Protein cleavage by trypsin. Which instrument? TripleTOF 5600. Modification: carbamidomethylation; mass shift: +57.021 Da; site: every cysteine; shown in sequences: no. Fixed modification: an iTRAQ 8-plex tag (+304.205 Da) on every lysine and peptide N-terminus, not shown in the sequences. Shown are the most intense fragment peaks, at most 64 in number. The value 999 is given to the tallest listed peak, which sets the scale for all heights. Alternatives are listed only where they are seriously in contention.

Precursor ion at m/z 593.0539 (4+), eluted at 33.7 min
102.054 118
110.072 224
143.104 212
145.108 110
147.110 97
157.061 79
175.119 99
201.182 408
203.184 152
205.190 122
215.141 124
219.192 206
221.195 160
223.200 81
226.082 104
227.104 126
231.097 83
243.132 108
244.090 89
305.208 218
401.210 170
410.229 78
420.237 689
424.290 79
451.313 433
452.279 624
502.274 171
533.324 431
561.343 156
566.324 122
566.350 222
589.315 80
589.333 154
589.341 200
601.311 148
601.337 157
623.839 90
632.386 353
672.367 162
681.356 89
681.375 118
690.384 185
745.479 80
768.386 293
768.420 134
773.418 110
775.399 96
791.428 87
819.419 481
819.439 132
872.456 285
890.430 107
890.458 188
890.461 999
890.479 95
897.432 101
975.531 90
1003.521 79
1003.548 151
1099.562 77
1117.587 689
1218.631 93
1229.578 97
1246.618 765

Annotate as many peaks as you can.
102.054 -> immonium E, 110.072 -> immonium H, 215.141 -> int. EL-CO, 226.082 -> int. NE-H2O, 231.097 -> int. TE, 243.132 -> int. EL, 244.090 -> int. NE, 305.208 -> cleaved tag, 401.210 -> b4-H2O++, 410.229 -> b4++, 424.290 -> a1, 451.313 -> y1, 452.279 -> b1, 502.274 -> b6++, 561.343 -> a2, 566.350 -> y2, 589.341 -> b2, 623.839 -> b8++, 672.367 -> b3-H2O, 681.375 -> y3, 690.384 -> b3, 768.420 -> y4, 791.428 -> a4, 819.439 -> b4, 872.456 -> b5-H2O, 890.461 -> b5, 897.432 -> y5, 1003.548 -> b6, 1099.562 -> b7-H2O, 1117.587 -> b7, 1218.631 -> a8, 1229.578 -> b8-NH3, 1246.618 -> b8

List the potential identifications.
#1 FHTEALNELLESDDK [99%]

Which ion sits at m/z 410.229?
m/z 410.229, ion b4++, the first 4 residues (FHTE), charge 2+.

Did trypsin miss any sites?
Zero missed sites.

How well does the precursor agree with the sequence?
Theoretical m/z 593.0666; mass error -21.4 ppm.